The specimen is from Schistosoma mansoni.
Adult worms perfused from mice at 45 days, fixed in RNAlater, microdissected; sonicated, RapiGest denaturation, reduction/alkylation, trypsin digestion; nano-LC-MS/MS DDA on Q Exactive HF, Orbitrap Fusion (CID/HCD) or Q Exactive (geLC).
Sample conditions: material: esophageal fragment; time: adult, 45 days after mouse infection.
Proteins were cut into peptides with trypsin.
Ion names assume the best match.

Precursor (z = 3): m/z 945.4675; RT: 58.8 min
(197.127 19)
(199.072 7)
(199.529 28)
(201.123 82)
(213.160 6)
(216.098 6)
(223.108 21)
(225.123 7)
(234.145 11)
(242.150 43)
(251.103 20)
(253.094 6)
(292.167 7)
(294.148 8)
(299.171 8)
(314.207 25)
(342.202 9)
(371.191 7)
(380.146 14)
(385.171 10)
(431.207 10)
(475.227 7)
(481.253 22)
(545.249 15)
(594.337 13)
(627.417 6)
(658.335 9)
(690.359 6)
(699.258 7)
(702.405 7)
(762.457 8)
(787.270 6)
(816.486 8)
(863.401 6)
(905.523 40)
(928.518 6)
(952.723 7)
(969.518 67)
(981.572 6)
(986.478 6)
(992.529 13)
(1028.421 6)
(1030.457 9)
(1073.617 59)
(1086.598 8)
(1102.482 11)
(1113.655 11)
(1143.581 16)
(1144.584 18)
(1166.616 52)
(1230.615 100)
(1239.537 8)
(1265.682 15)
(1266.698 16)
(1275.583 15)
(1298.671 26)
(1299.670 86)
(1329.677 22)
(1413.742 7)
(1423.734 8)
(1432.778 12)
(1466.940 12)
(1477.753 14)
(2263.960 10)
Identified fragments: 201.123 b2; 294.148 y2; 314.207 b3; 431.207 y3; 481.253 y4-CH4SO; 545.249 y4; 594.337 y5-CH4SO; 658.335 y5; 905.523 y8-CH4SO; 969.518 y8; 1143.581 y10; 1144.584 y10 isotope; 1166.616 y11-CH4SO; 1230.615 y11; 1265.682 y12-CH4SO; 1329.677 y12
Putative peptide: SIIQSDVGNDSELFVSSSPTILNHM[Oxidation]K
Reliability: probable, 90%
Mods: oxidation on M25
Formula: C121H196N32O44S
Error: +0.1 ppm
Backbone bonds with an ion: 10 of 25
Measured neutral mass: 2833.381 Da
Order not fixed by the main ion series: S1-I2, Q4-F14, P19-I21, M25-K26